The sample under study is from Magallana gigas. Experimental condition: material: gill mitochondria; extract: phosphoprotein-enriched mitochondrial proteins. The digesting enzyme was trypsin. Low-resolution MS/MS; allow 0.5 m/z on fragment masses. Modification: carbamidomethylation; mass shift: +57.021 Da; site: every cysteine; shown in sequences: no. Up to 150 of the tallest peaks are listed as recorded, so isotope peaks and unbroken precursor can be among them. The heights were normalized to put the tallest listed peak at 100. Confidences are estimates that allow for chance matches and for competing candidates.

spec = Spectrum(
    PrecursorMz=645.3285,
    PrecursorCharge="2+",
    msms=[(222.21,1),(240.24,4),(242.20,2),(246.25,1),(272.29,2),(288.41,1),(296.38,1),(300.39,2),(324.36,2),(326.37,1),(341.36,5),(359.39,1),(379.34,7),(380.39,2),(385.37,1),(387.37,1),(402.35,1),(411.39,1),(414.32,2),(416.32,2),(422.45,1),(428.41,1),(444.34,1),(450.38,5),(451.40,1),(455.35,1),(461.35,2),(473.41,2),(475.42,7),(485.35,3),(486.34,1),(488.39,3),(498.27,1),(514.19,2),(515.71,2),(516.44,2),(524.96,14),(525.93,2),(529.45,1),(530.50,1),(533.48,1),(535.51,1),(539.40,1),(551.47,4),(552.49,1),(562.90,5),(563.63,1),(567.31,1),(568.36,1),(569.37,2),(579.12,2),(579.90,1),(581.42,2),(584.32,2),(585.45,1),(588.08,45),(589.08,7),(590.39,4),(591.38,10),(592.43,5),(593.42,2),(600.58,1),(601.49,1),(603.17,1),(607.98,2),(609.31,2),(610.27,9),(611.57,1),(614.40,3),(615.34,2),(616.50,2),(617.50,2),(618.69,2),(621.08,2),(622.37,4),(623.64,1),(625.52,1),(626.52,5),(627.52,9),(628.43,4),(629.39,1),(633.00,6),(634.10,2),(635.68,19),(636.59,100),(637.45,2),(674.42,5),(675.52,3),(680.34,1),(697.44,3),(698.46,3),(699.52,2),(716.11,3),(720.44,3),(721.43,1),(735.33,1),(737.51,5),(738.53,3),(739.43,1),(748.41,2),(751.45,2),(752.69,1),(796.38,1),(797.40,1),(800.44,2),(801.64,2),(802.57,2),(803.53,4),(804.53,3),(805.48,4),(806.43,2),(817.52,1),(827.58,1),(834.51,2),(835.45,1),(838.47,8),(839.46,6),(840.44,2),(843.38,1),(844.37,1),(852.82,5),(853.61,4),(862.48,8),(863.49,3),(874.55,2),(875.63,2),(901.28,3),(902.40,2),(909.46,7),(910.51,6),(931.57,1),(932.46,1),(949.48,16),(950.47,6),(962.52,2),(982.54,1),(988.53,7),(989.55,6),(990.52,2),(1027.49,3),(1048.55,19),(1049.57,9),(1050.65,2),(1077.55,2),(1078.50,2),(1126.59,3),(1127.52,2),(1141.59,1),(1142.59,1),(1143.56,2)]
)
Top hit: QLVSGGCDNLVK - confident
Theoretical neutral mass: 1288.6445 Da
Precursor error: -1.6 ppm
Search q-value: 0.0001
Neutral mass: 1288.642 Da
Order not fixed by the main ion series: Q1-L2, G6-C7, D8-K12
Fragment assignments: y5 at 588.08; y7 at 805.48; y8 at 862.48; y9 at 949.48; y10 at 1048.55; y10²⁺ at 524.96; b5 at 485.35; b3-NH3 at 324.36; b8-NH3 at 800.44; b10-NH3 at 1027.49; b11-NH3 at 1126.59; p-H2O²⁺ at 636.59; b5 13C at 486.34; y5 13C at 589.08; y7 13C at 806.43; y8 13C at 863.49; y9 13C at 950.47; y10 13C at 1049.57; b11-NH3 13C at 1127.52